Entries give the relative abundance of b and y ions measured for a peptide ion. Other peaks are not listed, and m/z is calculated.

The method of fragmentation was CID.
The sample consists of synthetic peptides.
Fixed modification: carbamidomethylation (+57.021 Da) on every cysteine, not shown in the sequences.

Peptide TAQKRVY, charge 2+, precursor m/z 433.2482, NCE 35
382.724: I = 100 <y6 2+>
565.346: I = 97 <y4>
693.404: I = 92 <y5>
342.711: I = 90 <b6 2+>
347.206: I = 69 <y5 2+>
173.092: I = 38 <b2>
182.081: I = 38 <y1>
684.415: I = 23 <b6>
585.347: I = 18 <b5>
293.177: I = 13 <b5 2+>
281.150: I = 10 <y2>
301.151: I = 10 <b3>
437.251: I = 10 <y3>
283.176: I = 5 <y4 2+>

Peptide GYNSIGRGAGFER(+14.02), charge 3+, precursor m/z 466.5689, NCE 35
589.307: I = 100 <y11 2+>
432.228: I = 44 <y8 2+>
532.286: I = 31 <y10 2+>
438.720: I = 28 <b9 2+>
488.770: I = 23 <y9 2+>
522.267: I = 17 <y4>
221.092: I = 11 <b2>
535.251: I = 9 <b5>
422.167: I = 7 <b4>
335.135: I = 5 <b3>
403.201: I = 5 <b8 2+>
650.326: I = 5 <y6>
592.273: I = 4 <b6>
318.177: I = 3 <y2>
374.690: I = 3 <b7 2+>
189.135: I = 2 <y1>
593.304: I = 2 <y5>
670.839: I = 2 <y12 2+>
233.126: I = 1 <y3 2+>
261.637: I = 1 <y4 2+>
297.156: I = 1 <y5 2+>
540.765: I = 1 <b11 2+>
605.286: I = 1 <b12 2+>

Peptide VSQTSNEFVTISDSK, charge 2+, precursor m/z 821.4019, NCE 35
650.336: I = 100 <y6>
436.204: I = 68 <y4>
728.352: I = 61 <y13 2+>
896.472: I = 57 <y8>
749.404: I = 50 <y7>
1327.638: I = 46 <y12>
771.868: I = 43 <y14 2+>
992.468: I = 39 <b9>
1226.590: I = 39 <y11>
1139.558: I = 36 <y10>
1025.515: I = 29 <y9>
549.288: I = 25 <y5>
746.332: I = 25 <b7>
1206.600: I = 25 <b11>
664.322: I = 21 <y12 2+>
893.400: I = 18 <b8>
1408.659: I = 18 <b13>
349.172: I = 11 <y3>
613.799: I = 11 <y11 2+>
617.289: I = 11 <b6>
1093.516: I = 11 <b10>
315.166: I = 7 <b3>
513.261: I = 7 <y9 2+>
570.283: I = 7 <y10 2+>
1293.632: I = 7 <b12>
1495.691: I = 7 <b14>
234.145: I = 4 <y2>
416.214: I = 4 <b4>
503.246: I = 4 <b5>